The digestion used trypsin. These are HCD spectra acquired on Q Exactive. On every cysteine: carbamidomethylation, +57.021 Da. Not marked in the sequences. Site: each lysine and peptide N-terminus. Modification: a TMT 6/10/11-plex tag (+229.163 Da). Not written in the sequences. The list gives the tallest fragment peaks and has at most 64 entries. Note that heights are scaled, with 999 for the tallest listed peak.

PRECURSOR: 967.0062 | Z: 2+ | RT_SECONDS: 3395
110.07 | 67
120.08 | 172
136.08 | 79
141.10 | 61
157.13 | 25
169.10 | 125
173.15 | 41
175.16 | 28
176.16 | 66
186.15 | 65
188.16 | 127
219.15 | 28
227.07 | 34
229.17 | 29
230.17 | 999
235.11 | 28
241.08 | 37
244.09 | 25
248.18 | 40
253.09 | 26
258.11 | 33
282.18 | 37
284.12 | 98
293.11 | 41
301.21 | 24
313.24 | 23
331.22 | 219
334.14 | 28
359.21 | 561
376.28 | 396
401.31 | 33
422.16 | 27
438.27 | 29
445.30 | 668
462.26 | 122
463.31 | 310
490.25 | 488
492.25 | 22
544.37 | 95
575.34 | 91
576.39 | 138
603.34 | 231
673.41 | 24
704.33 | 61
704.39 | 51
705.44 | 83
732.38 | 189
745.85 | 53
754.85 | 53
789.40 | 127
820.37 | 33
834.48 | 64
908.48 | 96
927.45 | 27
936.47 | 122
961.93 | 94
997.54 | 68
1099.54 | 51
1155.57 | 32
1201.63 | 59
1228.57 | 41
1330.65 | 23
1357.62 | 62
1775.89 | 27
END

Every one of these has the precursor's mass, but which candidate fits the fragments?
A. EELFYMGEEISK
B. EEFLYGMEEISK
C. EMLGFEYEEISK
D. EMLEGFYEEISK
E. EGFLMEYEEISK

Which one? D, EMLEGFYEEISK.

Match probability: 99%
Explained peaks: {"120.08": "Imm-F", "136.08": "Imm-Y", "230.17": "tag ion", "293.11": "int(YE)", "331.22": "a1", "334.14": "int(EGF)", "359.21": "b1", "376.28": "y1", "422.16": "int(YEE)", "445.30": "y2-H2O", "462.26": "a2", "463.31": "y2", "490.25": "b2", "575.34": "a3", "576.39": "y3", "603.34": "b3", "704.39": "a4", "705.44": "y4", "732.38": "b4", "789.40": "b5", "834.48": "y5", "908.48": "a6", "936.47": "b6", "997.54": "y6", "1099.54": "b7", "1201.63": "y8", "1228.57": "b8", "1357.62": "b9"}